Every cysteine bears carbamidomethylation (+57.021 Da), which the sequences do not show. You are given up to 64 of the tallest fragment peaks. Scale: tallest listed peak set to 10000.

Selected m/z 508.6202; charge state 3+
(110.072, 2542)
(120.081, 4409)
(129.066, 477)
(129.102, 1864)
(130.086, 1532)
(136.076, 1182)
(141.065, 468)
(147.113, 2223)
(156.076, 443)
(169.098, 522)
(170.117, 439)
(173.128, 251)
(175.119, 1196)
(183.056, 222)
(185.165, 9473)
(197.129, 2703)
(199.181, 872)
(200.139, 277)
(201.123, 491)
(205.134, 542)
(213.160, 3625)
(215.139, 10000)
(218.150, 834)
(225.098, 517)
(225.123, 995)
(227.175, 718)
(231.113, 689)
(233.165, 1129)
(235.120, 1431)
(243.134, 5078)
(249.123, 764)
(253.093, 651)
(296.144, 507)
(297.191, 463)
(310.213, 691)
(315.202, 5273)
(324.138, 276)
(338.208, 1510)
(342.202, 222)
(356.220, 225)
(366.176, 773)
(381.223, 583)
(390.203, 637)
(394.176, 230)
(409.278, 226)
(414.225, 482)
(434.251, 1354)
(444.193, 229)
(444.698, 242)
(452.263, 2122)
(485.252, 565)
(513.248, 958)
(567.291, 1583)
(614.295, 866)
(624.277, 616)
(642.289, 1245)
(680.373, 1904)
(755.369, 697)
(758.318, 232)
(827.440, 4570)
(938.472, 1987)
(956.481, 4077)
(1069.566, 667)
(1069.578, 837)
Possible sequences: {"ELIVIEFLDHPAK": 0.99}
PTMs: none
Chemical formula: C72H114N16O20
Monoisotopic mass: 1522.8395 Da
Precursor mass error: -0.5 ppm
Intensity explained: 81%
Bonds covered: 11 of 12
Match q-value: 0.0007
Protein: SFRICE_002765 (SFRICE_002765, A0A2H1VJZ9)
Position in protein: 421-433
Protein's organism: Spodoptera frugiperda
Identified fragments:
a2: 215.139
int. IV-CO: 185.165
y3: 315.202
b2: 243.134
y7: 827.440
immonium F: 120.081
y8: 956.481
int. IV: 213.160
immonium H: 110.072
y1: 147.113
y4: 452.263
y8-H2O: 938.472
y6: 680.373
y1-H2O: 129.102
y5: 567.291
y1-NH3: 130.086
b3-H2O: 338.208
int. HP: 235.120
y4-H2O: 434.251
b2-H2O: 225.123
int. FLDH: 513.248
int. LI-CO: 199.181
y2: 218.150
int. LDH: 366.176
int. LI: 227.175
y9: 1069.566
int. DH: 253.093
int. IEF: 390.203
int. PA: 169.098
int. DH-CO: 225.098
y2-NH3: 201.123
y7(2+): 414.225
y3-H2O: 297.191
y2-H2O: 200.139
b3: 356.220
int. VIE: 342.202

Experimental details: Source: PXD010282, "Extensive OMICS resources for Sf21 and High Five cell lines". Organisms in this study: Spodoptera frugiperda and Trichoplusia ni. Experimental condition: strain: Sf21; material: cells; extract: tryptic peptides, high pH reversed-phase prefractionated; method: MaxQuant Andromeda peak list, HCD FTMS. Proteolytic enzyme: trypsin. Peaks come from MaxQuant's processed lists, in which most multiply charged fragments are given as 1+.